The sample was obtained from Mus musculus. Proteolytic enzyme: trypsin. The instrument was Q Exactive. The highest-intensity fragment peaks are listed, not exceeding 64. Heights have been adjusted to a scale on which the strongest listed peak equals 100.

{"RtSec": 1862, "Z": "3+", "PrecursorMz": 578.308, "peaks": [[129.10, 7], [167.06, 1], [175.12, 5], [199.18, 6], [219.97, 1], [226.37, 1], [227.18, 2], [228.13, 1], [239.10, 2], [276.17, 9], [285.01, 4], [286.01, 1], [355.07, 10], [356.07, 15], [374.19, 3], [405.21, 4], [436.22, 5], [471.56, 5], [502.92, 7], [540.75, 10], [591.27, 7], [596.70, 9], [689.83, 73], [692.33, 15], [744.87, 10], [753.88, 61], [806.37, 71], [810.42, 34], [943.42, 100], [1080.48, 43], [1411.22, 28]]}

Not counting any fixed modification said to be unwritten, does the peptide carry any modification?
The answer is no.

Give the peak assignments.
y1 +R: 175.12
y2 +T: 276.17
y3 +E: 405.21
y5 +GE: 591.27
y6 +T: 692.33
y7 +N: 806.37
y8 +H: 943.42
y9 +H: 1080.48
y9 2+: 540.75
y12 2+ +GQL: 689.83
y13 2+ +K: 753.88
y13 3+: 502.92
y14 2+ +L: 810.42
b2 +IL: 227.18
y13-H2O 2+: 744.87
a2: 199.18

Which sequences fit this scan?
ILKGQLHHNTGEETR
Estimated probability: 0.99